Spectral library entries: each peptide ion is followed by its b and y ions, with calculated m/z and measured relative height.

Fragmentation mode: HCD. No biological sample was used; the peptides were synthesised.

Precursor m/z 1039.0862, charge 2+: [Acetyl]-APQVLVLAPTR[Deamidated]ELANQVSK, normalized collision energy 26
1243.664,999 [y11]
650.387,949 [b6]
551.319,749 [b5]
1314.701,629 [y12]
438.235,470 [b4]
763.471,470 [b7]
1427.785,420 [y13]
982.562,240 [y18^2]
1526.854,160 [y14]
834.508,150 [b8]
339.166,140 [b3]
333.213,30 [y3]
575.315,30 [y5]
759.436,30 [y7]
888.479,30 [y8]
1639.938,30 [y15]
234.145,20 [y2]
646.352,20 [y6]
657.854,20 [y12^2]

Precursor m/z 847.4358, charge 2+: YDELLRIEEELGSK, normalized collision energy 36
291.166,999 [y3]
1290.621,919 [b10]
234.145,649 [y2]
147.113,549 [y1]
404.250,519 [y4]
708.391,440 [y12^2]
408.140,410 [b3]
279.098,390 [b2]
1161.579,380 [b9]
1460.727,280 [b12]
1032.536,250 [b8]
790.409,230 [b6]
1403.705,200 [b11]
533.293,170 [y5]
521.224,140 [b4]
643.869,110 [y11^2]
662.336,110 [y6]
791.378,110 [y7]
1173.647,100 [y10]
904.462,90 [y8]
1060.563,90 [y9]
1547.759,90 [b13]
765.904,70 [y13^2]
903.493,70 [b7]
1286.731,50 [y11]
1530.801,50 [y13]
581.293,40 [b9^2]
634.308,40 [b5]
645.814,40 [b10^2]
1415.774,40 [y12]
516.772,30 [b8^2]
587.327,30 [y10^2]
530.785,20 [y9^2]
774.383,20 [b13^2]

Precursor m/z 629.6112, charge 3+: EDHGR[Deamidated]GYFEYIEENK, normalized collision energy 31
795.388,999 [y6]
519.241,829 [y4]
632.325,789 [y5]
924.431,500 [y7]
816.327,470 [b7]
261.156,350 [y2]
1092.438,270 [b9]
390.198,210 [y3]
1071.499,200 [y8]
963.396,180 [b8]
653.264,160 [b6]
316.666,90 [y5^2]
147.113,70 [y1]
398.198,70 [y6^2]
596.242,60 [b5]
1255.501,60 [b10]
382.136,50 [b3]
546.723,50 [b9^2]
439.157,30 [b4]
327.136,10 [b6^2]

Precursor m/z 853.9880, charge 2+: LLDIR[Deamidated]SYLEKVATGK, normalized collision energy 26
1095.604,999 [y10]
342.202,629 [b3]
740.904,619 [y13^2]
683.390,410 [y12^2]
1252.690,280 [y11]
376.219,270 [y4]
455.286,270 [b4]
305.182,240 [y3]
1008.572,210 [y9]
204.134,200 [y2]
603.382,150 [y6]
227.175,120 [b2]
797.446,120 [y14^2]
475.287,110 [y5]
626.848,90 [y11^2]
1331.757,90 [b11]
612.372,80 [b5]
1402.794,80 [b12]
1480.801,70 [y13]
862.467,30 [b7]
147.113,20 [y1]
548.306,20 [y10^2]
699.404,20 [b6]
1232.688,20 [b10]
1365.774,20 [y12]
1503.842,20 [b13]

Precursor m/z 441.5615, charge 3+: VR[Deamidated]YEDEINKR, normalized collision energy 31
533.762,999 [y8^2]
774.410,769 [y6]
417.257,420 [y3]
903.453,390 [y7]
452.230,320 [y7^2]
530.341,310 [y4]
659.383,270 [y5]
175.119,230 [y1]
387.709,200 [y6^2]
303.214,100 [y2]
257.161,90 [b2]
330.195,70 [y5^2]
265.674,50 [y4^2]
1066.516,40 [y8]
209.132,20 [y3^2]
612.304,20 [y9^2]
420.224,10 [b3]

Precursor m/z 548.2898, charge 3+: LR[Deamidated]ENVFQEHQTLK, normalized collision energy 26
686.846,999 [y11^2]
622.325,160 [y10^2]
515.769,120 [y8^2]
271.176,90 [b2]
765.389,70 [y12^2]
565.304,60 [y9^2]
755.405,50 [y6]
883.463,50 [y7]
1030.532,50 [y8]
147.113,40 [y1]
626.362,40 [y5]
613.330,30 [b5]
692.336,30 [b11^2]
361.245,20 [y3]
442.235,20 [y7^2]
489.303,20 [y4]
748.878,20 [b12^2]
260.197,10 [y2]
313.685,10 [y5^2]
400.219,10 [b3]

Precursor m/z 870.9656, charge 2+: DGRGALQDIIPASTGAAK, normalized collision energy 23
813.452,999 [y17^2]
702.378,639 [y8]
1039.553,619 [b10]
928.546,180 [y10]
926.469,130 [b9]
797.913,100 [b17^2]
218.150,90 [y2]
815.462,80 [y9]
147.113,60 [y1]
534.288,60 [y6]
762.394,60 [b16^2]
1523.781,60 [b16]
346.208,50 [y4]
1207.643,50 [b12]
447.256,40 [y5]
698.358,40 [b7]
1043.573,40 [y11]
289.187,20 [y3]
329.157,20 [b3]
570.299,20 [b6]
726.876,20 [b15^2]
784.941,20 [y16^2]
1294.675,20 [b13]
1395.723,20 [b14]
1594.818,20 [b17]